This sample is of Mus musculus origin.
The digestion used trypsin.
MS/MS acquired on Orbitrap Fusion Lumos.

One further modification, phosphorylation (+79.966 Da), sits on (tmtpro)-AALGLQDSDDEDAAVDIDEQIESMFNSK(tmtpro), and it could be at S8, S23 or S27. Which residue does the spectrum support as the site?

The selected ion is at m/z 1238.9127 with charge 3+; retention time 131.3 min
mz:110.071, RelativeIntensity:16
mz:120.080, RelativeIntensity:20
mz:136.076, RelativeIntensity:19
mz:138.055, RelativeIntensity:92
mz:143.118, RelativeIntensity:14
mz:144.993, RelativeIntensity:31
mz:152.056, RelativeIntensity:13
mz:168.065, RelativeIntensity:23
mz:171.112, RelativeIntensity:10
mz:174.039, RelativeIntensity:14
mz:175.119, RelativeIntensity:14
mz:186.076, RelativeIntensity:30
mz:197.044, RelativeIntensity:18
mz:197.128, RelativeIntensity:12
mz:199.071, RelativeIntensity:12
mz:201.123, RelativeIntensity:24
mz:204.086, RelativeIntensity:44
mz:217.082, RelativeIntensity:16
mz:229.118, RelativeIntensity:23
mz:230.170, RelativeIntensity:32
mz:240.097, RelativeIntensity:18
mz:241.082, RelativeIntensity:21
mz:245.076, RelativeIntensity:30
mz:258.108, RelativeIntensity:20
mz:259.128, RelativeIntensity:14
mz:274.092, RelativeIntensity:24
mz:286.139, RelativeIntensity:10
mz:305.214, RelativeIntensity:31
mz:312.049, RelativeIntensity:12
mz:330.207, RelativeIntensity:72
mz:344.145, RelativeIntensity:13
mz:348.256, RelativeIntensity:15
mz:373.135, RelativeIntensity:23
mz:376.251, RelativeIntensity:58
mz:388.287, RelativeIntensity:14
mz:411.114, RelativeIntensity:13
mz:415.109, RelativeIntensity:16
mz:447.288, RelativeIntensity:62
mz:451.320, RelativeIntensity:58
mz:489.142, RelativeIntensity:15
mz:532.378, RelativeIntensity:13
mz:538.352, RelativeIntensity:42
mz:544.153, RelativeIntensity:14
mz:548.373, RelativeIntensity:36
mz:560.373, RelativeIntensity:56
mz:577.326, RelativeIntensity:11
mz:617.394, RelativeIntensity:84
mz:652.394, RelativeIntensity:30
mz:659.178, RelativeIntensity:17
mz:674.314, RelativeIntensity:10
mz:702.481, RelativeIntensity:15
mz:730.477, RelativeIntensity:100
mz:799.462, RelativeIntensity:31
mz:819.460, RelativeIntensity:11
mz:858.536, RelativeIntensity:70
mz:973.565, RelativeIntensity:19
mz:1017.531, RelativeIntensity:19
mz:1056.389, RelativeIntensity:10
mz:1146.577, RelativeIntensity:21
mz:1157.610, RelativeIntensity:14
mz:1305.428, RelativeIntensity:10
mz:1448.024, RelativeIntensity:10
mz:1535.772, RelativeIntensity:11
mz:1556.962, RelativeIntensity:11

S8 is the site: (tmtpro)-AALGLQDS(ph)DDEDAAVDIDEQIESMFNSK(tmtpro). The signal assigned to y6 at 1017.531 and y7 at 1146.577 is compatible with S8 and not with S23. What is seen for y2 at 538.352, y3 at 652.394 and y4 at 799.462 fits S8 and does not fit S27.

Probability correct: 0.99
Explained peaks: 730.477 b5, 617.394 b4, 858.536 b6, 447.288 b2, 451.320 y1, 376.251 b1, 560.373 b3, 538.352 y2, 799.462 y4, 305.214 intact tag, 652.394 y3, 245.076 int. DE, 201.123 int. DI-28, 373.135 int. DEQ, 229.118 int. DI, 1146.577 y7, 258.108 int. EQ, 120.080 Imm-F, 1017.531 y6, 973.565 b7, 240.097 int. EQ-18, 217.082 int. ES, 702.481 a5, 348.256 a1, 143.118 int. LG-28, 1157.610 b9-98, 344.145 int. DID, 532.378 a3, 199.071 int. ES-18, 171.112 int. LG, 286.139 int. AVD